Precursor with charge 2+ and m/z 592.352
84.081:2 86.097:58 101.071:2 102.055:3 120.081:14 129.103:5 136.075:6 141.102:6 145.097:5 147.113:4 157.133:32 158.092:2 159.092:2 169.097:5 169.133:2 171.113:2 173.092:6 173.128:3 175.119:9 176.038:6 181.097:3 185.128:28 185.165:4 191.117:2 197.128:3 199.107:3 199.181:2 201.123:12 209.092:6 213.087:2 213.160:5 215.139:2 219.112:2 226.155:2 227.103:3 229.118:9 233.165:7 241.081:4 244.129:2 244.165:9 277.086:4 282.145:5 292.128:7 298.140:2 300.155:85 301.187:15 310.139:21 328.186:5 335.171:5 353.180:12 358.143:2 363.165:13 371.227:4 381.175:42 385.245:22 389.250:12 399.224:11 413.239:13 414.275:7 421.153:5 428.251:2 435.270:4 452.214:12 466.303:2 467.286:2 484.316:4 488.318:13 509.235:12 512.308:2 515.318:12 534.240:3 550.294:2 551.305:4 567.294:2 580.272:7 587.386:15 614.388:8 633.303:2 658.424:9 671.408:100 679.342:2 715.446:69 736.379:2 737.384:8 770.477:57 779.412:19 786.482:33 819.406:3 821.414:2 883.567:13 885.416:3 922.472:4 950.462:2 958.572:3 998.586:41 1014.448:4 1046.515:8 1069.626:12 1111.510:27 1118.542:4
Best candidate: QPTAAGAVVTLR (very likely, 90%)
PTMs: none
Matched intensity: 30%
Bonds covered: 8 of 11
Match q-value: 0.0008
Precursor neutral mass: 1182.689 Da
Order not shown by the fragments: Q1-P2, T3-A4, T10-L11
Matched peaks: 86.097: imm. L/I | 101.071: a1 | 158.092: y1-NH3 | 175.119: y1 | 209.092: b2-NH3 | 244.129: internal TAA | 310.139: b3-NH3 | 371.227: internal AVVT | 381.175: b4-NH3 | 389.250: y3 | 452.214: b5-NH3 | 488.318: y4 | 509.235: b6-NH3 | 580.272: b7-NH3 | 587.386: y5 | 658.424: y6 | 679.342: b8-NH3 | 715.446: y7 | 786.482: y8 | 958.572: y10

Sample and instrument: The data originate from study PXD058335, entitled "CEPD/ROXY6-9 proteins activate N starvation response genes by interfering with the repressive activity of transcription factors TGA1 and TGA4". The biological source of the sample is Arabidopsis thaliana. Recorded for this sample: strain: Col-0; material: root; treatment: biotin 150 µM, 1 h; extract: streptavidin pull-down of biotinylated proteins. Digest: trypsin. The measurements were made on Q Exactive HF. Fragment peaks have been charge-reduced to 1+ wherever their charge could be determined.